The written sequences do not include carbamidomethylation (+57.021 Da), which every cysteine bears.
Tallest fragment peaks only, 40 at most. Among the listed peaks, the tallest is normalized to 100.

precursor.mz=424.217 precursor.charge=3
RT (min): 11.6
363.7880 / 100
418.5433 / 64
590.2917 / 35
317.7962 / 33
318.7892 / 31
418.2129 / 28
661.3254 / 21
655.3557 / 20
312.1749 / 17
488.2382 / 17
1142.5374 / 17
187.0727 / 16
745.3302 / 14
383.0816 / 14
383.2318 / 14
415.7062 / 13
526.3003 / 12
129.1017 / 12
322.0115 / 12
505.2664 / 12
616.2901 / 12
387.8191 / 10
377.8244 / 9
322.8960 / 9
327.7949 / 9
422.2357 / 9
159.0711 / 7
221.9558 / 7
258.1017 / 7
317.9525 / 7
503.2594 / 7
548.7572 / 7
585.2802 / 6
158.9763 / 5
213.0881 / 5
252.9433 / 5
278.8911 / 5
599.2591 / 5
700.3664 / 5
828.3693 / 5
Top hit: KEETQETLHR, 99%
Formula: C52H87N17O20
Share of listed intensity explained: 34%
Measured neutral mass: 1269.629 Da
Residues whose order the peaks leave open: E2-T4, T7-L8
Explained peaks: 312.17 (y2) | 418.21 (prec-H2O 3+) | 418.54 (prec-NH3 3+) | 488.24 (b4) | 526.30 (y4) | 548.76 (b9 2+) | 599.26 (b5-NH3) | 616.29 (b5) | 655.36 (y5) | 745.33 (b6) | 828.37 (b7-H2O) | 1142.54 (y9)

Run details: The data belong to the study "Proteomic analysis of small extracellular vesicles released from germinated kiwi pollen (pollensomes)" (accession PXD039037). Species: Actinidia chinensis. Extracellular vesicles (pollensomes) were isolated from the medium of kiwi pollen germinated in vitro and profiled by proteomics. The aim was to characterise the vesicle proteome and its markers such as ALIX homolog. Sample details: material: extracellular vesicles from pollen; treatment: germinated pollen; medium: germination medium (10% sucrose, boric acid, calcium nitrate). Proteolysis was carried out with trypsin. The instrument in this experiment was TripleTOF 6600.